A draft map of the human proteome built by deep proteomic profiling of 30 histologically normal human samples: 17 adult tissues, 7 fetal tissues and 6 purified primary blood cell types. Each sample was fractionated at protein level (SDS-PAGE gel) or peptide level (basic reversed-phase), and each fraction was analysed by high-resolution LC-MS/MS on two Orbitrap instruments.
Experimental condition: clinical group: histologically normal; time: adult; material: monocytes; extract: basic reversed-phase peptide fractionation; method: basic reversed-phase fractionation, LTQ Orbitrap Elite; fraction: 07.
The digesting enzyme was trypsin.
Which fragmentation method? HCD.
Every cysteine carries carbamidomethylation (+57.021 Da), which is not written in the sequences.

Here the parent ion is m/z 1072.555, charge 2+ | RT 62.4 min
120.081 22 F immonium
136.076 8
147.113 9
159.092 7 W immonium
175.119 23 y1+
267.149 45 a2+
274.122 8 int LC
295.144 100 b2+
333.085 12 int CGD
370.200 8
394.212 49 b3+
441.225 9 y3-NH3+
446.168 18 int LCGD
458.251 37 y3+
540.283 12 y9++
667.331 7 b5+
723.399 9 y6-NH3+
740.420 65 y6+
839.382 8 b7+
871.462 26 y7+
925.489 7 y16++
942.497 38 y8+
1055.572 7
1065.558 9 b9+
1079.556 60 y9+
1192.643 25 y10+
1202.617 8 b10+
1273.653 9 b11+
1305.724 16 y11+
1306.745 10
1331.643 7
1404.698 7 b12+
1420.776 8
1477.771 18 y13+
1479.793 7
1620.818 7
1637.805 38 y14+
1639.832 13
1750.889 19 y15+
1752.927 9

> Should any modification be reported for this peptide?
No modification to report.

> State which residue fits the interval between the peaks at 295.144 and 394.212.
Subtraction gives 99.068, which matches the residue mass of valine (V) (99.068).

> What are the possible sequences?
1. FFVLCGDLIHAMPGKPWR (99%)

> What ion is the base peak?
Assignment for m/z 295.144: b2+, i.e. the first 2 residues (FF), charge 1+.

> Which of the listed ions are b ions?
b2, b3, b5, b7, b9, b10, b11 and b12.